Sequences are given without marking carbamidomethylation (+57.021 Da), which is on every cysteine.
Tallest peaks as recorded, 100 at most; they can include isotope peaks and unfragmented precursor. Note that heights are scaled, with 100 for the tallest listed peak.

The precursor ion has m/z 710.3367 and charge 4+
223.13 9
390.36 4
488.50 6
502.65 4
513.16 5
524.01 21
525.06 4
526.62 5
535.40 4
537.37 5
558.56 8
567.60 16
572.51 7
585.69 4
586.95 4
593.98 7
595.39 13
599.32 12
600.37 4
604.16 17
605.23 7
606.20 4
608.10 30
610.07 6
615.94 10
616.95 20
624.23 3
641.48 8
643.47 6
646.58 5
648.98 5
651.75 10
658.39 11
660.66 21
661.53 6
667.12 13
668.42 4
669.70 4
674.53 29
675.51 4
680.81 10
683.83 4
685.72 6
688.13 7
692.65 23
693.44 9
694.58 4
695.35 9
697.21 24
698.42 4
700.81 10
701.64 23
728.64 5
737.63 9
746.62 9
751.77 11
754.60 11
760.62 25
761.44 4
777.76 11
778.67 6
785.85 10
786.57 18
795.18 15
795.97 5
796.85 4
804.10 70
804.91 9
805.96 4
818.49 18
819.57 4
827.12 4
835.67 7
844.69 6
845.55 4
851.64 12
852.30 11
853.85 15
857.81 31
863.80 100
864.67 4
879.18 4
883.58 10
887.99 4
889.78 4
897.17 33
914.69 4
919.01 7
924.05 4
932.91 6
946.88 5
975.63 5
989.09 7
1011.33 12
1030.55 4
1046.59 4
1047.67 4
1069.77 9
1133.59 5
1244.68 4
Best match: SYGERPGDIASVSTATQDGKPTMQGER
Estimated confidence: 99%
Elemental formula: C116H188N36O45S
Intensity explained: 42%
Cleavages seen: 9 of 26
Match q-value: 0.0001
Protein: Uncharacterized protein (Tb09.244.2670, Q38CY1)
Protein positions: 365-391
Observed mass: 2837.318 Da
Assignments: 223.13 -> a2, 524.01 -> b10++, 567.60 -> b11++, 616.95 -> b12++, 660.66 -> b13++, 674.53 -> y12++ or b20+++, 746.62 -> b15++, 760.62 -> y14++, 804.10 -> y15++, 818.49 -> y7, 819.57 -> y7 M+1, 853.85 -> y16++, 857.81 -> y25-H2O+++ or y25-NH3+++, 863.80 -> y25+++, 897.17 -> y17++, 975.63 -> b9, 989.09 -> y19++, 1011.33 -> b20++, 1133.59 -> b11

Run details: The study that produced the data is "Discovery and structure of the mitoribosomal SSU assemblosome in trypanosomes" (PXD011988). The sample is from Trypanosoma brucei brucei TREU927. Reduction (TCEP), alkylation (iodoacetamide), Lys-C and trypsin digestion, Sep-Pak tC18 cleanup; LC-MS/MS on LTQ Orbitrap Elite, 120,000 resolution MS1, ion trap fragmentation. Experimental condition: strain: TREU927; material: affinity-purified mitoribosomal small subunit assembly intermediate. The enzyme used for digestion was trypsin. The instrument in this experiment was LTQ Orbitrap Elite. Fragment m/z values are accurate only to about 0.5.